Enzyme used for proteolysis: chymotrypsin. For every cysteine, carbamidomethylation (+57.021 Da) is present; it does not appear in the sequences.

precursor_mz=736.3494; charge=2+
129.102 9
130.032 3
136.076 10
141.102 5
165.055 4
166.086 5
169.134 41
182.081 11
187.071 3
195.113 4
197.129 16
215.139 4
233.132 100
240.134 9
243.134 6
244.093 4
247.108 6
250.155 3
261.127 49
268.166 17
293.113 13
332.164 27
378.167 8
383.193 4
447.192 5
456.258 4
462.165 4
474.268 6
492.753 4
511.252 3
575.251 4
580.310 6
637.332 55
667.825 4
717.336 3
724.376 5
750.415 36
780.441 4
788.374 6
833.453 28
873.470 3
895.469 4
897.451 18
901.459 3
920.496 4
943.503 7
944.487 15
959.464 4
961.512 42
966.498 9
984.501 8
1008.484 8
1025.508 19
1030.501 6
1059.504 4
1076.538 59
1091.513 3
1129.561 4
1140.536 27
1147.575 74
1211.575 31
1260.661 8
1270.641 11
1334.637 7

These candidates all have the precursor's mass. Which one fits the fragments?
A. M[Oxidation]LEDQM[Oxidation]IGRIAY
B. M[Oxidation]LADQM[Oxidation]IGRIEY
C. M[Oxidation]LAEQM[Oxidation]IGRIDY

M[Oxidation]LADQM[Oxidation]IGRIEY, choice B. Matching the b and y ions to the spectrum gives 3 for A, 12 for B and 5 for C.

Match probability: 99%
Peak annotations:
* 182.08 = y1
* 580.31 = y4
* 637.33 = y5
* 750.42 = y6
* 897.45 = y7
* 1025.51 = y8
* 1140.54 = y9
* 1211.58 = y10
* 261.13 = b2
* 332.16 = b3
* 447.19 = b4
* 575.25 = b5
* 293.11 = y2-18
* 833.45 = y7-64
* 961.51 = y8-64
* 1008.48 = y8-17
* 1076.54 = y9-64
* 1147.58 = y10-64
* 1260.66 = y11-64
* 197.13 = b2-64
* 268.17 = b3-64
* 383.19 = b4-64
* 511.25 = b5-64
* 984.50 = b9-64
* 233.13 = a2
* 187.07 = internal AD
* 215.14 = internal IE-28
* 243.13 = internal IE
* 244.09 = internal DQ
* 456.26 = internal GRIE
* 462.17 = internal ADQM[Oxidation]
* 136.08 = immonium Y